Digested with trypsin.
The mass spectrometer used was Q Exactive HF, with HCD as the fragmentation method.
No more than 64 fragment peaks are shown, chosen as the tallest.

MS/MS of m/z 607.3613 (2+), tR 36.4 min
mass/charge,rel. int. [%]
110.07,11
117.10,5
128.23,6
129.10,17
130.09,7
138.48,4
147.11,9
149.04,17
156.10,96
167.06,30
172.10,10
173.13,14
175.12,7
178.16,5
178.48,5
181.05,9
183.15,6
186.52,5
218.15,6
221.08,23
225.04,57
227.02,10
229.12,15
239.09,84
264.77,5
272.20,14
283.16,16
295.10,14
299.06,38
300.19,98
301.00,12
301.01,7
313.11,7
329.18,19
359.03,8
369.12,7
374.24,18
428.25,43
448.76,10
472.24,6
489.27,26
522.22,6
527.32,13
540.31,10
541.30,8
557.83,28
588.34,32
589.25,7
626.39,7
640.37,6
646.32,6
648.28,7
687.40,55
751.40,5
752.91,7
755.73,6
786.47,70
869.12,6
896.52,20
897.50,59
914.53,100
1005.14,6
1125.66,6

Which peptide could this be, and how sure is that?
- VK(+72.02)QVVVDNLK (probable)

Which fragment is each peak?
129.10 y1-H2O | 130.09 y1-NH3 | 147.11 y1 | 272.20 a2 | 283.16 b2-NH3 | 300.19 b2 | 329.18 internal K(+72.02)Q | 374.24 y3 | 428.25 b3 | 448.76 y8-H2O(2+) | 472.24 y4-NH3 | 489.27 y4 | 527.32 b4 | 557.83 y9(2+) | 588.34 y5 | 626.39 b5 | 687.40 y6 | 786.47 y7 | 896.52 y8-H2O | 897.50 y8-NH3 | 914.53 y8

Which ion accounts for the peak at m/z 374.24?
The identity of the m/z 374.24 peak is y3: the last 3 residues (NLK), charge 1+.

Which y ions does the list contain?
y1, y3, y4, y5, y6, y7, y8 and y9.